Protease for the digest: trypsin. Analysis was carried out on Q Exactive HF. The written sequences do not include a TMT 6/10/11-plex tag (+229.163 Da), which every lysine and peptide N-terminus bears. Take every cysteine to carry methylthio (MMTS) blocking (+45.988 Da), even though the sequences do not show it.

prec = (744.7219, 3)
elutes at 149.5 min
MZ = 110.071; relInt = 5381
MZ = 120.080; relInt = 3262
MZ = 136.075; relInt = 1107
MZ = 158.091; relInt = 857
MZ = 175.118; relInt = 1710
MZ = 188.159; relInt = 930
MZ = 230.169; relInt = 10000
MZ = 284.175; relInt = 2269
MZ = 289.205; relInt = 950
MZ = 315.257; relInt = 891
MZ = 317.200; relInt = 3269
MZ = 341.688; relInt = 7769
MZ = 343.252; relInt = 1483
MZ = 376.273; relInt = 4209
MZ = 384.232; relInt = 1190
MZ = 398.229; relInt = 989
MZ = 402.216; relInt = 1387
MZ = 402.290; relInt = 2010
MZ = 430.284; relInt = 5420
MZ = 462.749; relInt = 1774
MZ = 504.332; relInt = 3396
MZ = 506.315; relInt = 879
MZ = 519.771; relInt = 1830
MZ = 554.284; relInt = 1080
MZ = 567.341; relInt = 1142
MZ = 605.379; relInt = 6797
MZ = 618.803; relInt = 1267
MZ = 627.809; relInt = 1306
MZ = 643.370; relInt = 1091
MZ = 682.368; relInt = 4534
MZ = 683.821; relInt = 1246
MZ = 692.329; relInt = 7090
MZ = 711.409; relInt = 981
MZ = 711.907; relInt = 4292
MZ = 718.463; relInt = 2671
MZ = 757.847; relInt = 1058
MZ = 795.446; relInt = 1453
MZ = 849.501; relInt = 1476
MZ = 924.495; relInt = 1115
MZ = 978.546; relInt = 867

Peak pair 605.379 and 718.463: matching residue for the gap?
The distance between the peaks is 113.084, which fits the residue mass of leucine or isoleucine (L/I), 113.084.

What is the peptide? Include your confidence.
1) SIHDIENSEEMLTQK (confidence 0.99)

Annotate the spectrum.
110.071 (immonium H); 230.169 (intact tag); 284.175 (b3^2); 289.205 (a1); 317.200 (b1); 341.688 (b4^2); 376.273 (y1); 398.229 (b5^2); 402.290 (a2); 430.284 (b2); 462.749 (b6^2); 504.332 (y2); 519.771 (b7^2); 554.284 (b8-18^2); 567.341 (b3); 605.379 (y3); 618.803 (b9-18^2); 627.809 (b9^2); 682.368 (b4); 683.821 (b10-17^2); 692.329 (b10^2); 718.463 (y4); 757.847 (b11^2); 795.446 (b5); 849.501 (y5); 924.495 (b6); 978.546 (y6)